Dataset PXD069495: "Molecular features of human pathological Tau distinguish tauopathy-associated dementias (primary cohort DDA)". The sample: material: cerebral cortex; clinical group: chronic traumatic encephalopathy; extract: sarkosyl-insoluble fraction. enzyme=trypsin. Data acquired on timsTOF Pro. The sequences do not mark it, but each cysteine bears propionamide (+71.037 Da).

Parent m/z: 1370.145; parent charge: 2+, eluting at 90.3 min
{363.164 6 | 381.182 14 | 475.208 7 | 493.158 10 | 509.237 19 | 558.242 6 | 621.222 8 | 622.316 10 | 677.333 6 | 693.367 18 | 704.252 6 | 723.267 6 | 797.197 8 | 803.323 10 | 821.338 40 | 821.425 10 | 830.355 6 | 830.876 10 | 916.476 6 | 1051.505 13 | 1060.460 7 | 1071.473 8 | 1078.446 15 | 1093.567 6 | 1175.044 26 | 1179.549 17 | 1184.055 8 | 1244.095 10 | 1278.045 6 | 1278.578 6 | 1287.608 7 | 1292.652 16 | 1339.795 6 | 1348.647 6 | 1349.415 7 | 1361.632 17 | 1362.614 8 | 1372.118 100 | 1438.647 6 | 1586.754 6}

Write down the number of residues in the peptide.
23 residues in total.

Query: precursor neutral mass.
Computed: 2738.275 Da. Method: (m/z − 1.00728) × 2.

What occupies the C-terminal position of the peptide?
Phenylalanine, written F.

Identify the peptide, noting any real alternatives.
- SEEM(+15.99)QTVQQEQLLQETQALQQSF: 98%

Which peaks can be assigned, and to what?
363.164 = y3-H2O | 381.182 = y3 | 493.158 = b4 | 509.237 = y4 | 621.222 = b5 | 622.316 = y5 | 693.367 = y6 | 704.252 = b6-H2O | 803.323 = b7-H2O | 821.338 = b7 | 821.425 = y7 | 1051.505 = y9 | 1179.549 = y10 | 1292.652 = y11 | 1361.632 = p-NH3++